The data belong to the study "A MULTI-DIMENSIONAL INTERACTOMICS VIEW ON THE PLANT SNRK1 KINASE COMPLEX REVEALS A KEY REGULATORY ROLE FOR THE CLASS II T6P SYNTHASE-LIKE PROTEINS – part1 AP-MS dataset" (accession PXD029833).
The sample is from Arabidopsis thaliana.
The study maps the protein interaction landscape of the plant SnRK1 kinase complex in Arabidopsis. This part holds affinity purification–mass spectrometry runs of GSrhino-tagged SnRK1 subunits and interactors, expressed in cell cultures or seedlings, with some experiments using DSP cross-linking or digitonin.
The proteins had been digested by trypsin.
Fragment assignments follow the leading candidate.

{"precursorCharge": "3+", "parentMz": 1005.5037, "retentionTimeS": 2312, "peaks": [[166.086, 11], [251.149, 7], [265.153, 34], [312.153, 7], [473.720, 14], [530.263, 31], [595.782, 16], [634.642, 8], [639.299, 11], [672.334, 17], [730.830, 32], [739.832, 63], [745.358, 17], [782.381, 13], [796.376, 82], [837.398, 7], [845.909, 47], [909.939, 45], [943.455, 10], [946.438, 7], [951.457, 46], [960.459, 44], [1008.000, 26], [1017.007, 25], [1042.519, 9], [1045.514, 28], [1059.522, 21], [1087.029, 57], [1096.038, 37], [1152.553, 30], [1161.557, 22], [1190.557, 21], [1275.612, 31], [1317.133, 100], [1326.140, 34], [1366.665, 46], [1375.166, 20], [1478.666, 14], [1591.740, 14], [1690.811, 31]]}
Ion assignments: 166.09 is y1; 265.15 is y2; 251.15 is b2; 745.36 is b6; 946.44 is b8; 473.72 is b8++; 1059.52 is b9; 530.26 is b9++; 1190.56 is b10; 595.78 is b10++; 639.30 is b11++; 1478.67 is b13; 739.83 is b13++; 1591.74 is b14; 796.38 is b14++; 1690.81 is b15; 845.91 is b15++; 909.94 is b16++; 960.46 is b17++; 1017.01 is b18++; 1045.51 is b19++; 1096.04 is b20++; 1161.56 is b21++; 1275.61 is b23++; 1326.14 is b24++; 730.83 is b13-H2O++; 837.40 is b15-NH3++; 951.46 is b17-H2O++; 1008.00 is b18-H2O++; 1087.03 is b20-H2O++; 1152.55 is b21-H2O++; 1317.13 is b24-H2O++; 1366.67 is b25-H2O++
Sequence: HLEEHVSNLMSSNIVQTLGTMLDTVVF (99%)
Chemical formula: C131H212N34O43S2 | Theoretical neutral mass: 3013.4889 Da | Precursor mass error: +0.1 ppm | Backbone bonds with an ion: 19 of 26 | Measured neutral mass: 3013.489 Da | Residues whose order the peaks leave open: H1-L2, E3-V6, S7-N8, S12-N13, L22-D23